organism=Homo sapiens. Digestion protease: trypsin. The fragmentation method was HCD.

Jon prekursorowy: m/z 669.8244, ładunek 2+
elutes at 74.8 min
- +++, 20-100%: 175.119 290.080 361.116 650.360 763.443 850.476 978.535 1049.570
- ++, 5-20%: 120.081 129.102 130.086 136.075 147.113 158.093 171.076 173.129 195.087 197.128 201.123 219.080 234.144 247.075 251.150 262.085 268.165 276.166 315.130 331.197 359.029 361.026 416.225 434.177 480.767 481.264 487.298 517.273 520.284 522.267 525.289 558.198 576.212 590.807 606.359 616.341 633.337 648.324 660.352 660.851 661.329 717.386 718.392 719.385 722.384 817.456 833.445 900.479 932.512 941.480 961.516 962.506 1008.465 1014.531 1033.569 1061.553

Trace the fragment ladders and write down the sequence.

The precursor, m/z 669.8244 with charge state 2+, has neutral mass 1337.634 Da.

The y ions, taken from the C-terminus, build up from water plus a proton (19.018):
y1 147.113: +128.095 = K
y2 234.144: +87.031 = S
y3 331.197: +97.053 = P
y4 487.298: +156.101 = R
y5 650.360: +163.062 = Y
y6 763.443: +113.083 = L/I
y7 850.476: +87.033 = S
y8 978.535: +128.059 = Q
y9 1049.570: +71.035 = A
Remainder from the last y ion to MH+: 289.07 = a mass that would fit C(+57.02) + E

The b ladder begins at 1.007 (a proton) and is read from the N-terminus:
b2 290.080: +289.073 = a mass that would fit C(+57.02) + E
b3 361.116: +71.036 = A
b5 576.212: +215.096 = a mass that would fit N + T, or Q + S

Sequence with mass gaps: {289.073}AQSLYRPSK. Any L could be I.

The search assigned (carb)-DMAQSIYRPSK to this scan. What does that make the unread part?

- (carb)-DM: calculated 289.073, observed 289.073
Total: 1337.640 Da calculated, 1337.634 Da from the precursor.

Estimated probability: 0.99
Marked peaks: 129.10 -> y1-H2O, 130.09 -> y1-NH3, 136.08 -> immonium Y, 147.11 -> y1, 173.13 -> int. SI-CO, 201.12 -> int. SI, 234.14 -> y2, 262.09 -> a2, 290.08 -> b2, 331.20 -> y3, 361.12 -> b3, 480.77 -> y8-H2O(2+), 487.30 -> y4, 520.28 -> int. SIYR, 525.29 -> y9(2+), 558.20 -> b5-H2O, 576.21 -> b5, 590.81 -> y10(2+), 633.34 -> y5-NH3, 650.36 -> y5, 763.44 -> y6, 833.45 -> y7-NH3, 850.48 -> y7, 961.52 -> y8-NH3, 978.54 -> y8, 1049.57 -> y9